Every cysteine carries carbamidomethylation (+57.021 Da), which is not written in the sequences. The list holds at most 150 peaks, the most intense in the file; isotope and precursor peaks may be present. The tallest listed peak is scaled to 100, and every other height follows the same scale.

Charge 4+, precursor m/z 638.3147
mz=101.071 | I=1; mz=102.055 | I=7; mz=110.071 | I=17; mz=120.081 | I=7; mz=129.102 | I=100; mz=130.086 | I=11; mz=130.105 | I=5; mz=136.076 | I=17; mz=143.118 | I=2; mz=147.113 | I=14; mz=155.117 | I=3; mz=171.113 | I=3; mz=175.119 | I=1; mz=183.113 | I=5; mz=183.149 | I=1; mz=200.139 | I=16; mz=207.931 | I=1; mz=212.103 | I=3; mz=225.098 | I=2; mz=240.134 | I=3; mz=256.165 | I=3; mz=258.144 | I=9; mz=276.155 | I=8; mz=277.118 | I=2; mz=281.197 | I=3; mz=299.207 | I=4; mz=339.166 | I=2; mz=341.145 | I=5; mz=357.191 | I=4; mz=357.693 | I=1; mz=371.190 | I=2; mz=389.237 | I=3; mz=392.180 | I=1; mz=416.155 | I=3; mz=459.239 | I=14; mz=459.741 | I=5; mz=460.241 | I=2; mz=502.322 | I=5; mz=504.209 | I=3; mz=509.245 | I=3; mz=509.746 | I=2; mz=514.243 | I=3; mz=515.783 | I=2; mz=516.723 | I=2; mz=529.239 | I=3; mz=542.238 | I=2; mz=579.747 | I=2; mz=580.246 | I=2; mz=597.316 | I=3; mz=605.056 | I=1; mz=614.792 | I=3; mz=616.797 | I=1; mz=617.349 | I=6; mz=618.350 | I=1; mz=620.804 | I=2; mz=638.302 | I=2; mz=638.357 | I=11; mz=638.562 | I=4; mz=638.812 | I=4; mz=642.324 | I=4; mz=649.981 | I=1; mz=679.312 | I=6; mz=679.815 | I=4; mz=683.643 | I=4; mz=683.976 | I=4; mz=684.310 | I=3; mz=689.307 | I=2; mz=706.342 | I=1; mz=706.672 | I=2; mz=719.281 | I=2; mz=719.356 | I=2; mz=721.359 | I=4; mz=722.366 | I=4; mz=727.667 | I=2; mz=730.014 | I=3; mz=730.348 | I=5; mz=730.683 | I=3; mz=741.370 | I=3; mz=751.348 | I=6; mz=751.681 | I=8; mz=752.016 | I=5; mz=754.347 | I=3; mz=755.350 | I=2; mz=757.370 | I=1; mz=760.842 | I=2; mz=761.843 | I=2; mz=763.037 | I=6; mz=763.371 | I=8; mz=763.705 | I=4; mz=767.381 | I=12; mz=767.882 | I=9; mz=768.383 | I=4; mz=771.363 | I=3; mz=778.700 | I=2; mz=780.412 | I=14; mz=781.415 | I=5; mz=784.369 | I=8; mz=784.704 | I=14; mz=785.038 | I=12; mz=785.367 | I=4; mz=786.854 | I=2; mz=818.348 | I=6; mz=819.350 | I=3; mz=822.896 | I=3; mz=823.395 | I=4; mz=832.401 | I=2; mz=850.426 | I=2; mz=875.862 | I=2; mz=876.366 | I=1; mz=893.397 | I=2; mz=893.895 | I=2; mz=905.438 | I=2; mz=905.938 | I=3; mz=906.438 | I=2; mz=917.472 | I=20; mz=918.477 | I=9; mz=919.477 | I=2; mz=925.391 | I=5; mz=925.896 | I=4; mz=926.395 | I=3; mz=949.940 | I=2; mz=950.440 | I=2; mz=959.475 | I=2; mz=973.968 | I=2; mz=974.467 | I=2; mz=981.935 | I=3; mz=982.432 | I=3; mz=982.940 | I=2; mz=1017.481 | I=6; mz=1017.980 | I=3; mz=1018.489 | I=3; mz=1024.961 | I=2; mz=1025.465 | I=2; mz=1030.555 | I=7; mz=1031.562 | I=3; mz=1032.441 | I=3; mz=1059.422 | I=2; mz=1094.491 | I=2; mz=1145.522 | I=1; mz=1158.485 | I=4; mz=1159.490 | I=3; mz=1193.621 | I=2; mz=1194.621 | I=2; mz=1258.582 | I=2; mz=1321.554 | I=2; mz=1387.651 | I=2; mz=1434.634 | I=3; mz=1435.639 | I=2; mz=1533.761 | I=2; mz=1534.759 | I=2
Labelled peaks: 147.113 is y1 +K | 276.155 is y2 +E | 389.237 is y3 +L | 502.322 is y4 +L | 617.349 is y5 +D | 780.412 is y6 +Y | 917.472 is y7 +H | 459.239 is y7²⁺ | 1030.555 is y8 +I | 515.783 is y8²⁺ | 1193.621 is y9 +Y | 597.316 is y9²⁺ | 1533.761 is y12 +PNE | 767.381 is y12²⁺ | 905.438 is y14²⁺ +FE | 973.968 is y15²⁺ +H | 727.667 is y17³⁺ +M[Oxidation]S | 751.348 is y18³⁺ +A | 784.369 is y19³⁺ +V | 200.139 is b2 +AK | 299.207 is b3 +V | 741.370 is b7 | 371.190 is b7²⁺ | 1017.481 is b9 +FE | 509.245 is b9²⁺ | 614.792 is b11²⁺ +PN | 679.312 is b12²⁺ +E | 760.842 is b13²⁺ +Y | 1024.961 is b17²⁺ | 683.643 is b17³⁺ | 129.102 is y1-H2O | 130.086 is y1-NH3 | 258.144 is y2-H2O | 822.896 is y13-H2O²⁺ | 823.395 is y13-NH3²⁺ | 183.113 is b2-NH3 | 281.197 is b3-H2O | 143.118 is int VA-CO | 171.113 is int VA | 212.103 is int PN | 225.098 is int SH | 277.118 is int FE | 341.145 is int EPN | 392.180 is int YDL | 416.155 is int HYD | 504.209 is int PNEY | 529.239 is int IHYD | 754.347 is int PNEYIH | 102.055 is immonium E | 110.071 is immonium H | 120.081 is immonium F | 136.076 is immonium Y | 130.105 is y1-H2O 13C | 459.741 is y7²⁺ 13C | 460.241 is y7²⁺ 13C2 | 509.746 is b9²⁺ 13C | 618.350 is y5 13C | 679.815 is b12²⁺ 13C | 683.976 is b17³⁺ 13C | 684.310 is b17³⁺ 13C2 | 751.681 is y18³⁺ 13C | 752.016 is y18³⁺ 13C2 | 755.350 is int PNEYIH 13C | 767.882 is y12²⁺ 13C | 768.383 is y12²⁺ 13C2 | 781.415 is y6 13C | 784.704 is y19³⁺ 13C | 785.038 is y19³⁺ 13C2 | 785.367 is y19³⁺ 13C3 | 905.938 is y14²⁺ 13C | 906.438 is y14²⁺ 13C2 | 918.477 is y7 13C | 919.477 is y7 13C2 | 974.467 is y15²⁺ 13C | 1018.489 is b9 13C | 1025.465 is b17²⁺ 13C | 1031.562 is y8 13C | 1194.621 is y9 13C | 1534.759 is y12 13C
Ranked matches: {"AKVAM[Oxidation]SHFEPNEYIHYDLLEK": "secure"}
Modified residues: oxidation on M5
Calculated monoisotopic mass: 2549.2261 Da
Bonds covered: 16 of 20
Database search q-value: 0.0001
From protein: Aconitate hydratase, mitochondrial (ACO2, Q99798)
Location: 30-50
Species: Homo sapiens
Order taken from the database: A1-K2, M5-S6, F8-E9, P10-N11

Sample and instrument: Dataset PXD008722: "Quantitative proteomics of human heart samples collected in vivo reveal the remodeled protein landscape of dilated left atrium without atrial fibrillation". The sample under study is from Homo sapiens. Recorded for this sample: material: right atrium biopsy; clinical group: mitral valve regurgitation; fraction: 3. The digesting enzyme was trypsin. Fragment spectra were generated by HCD and measured on Q Exactive.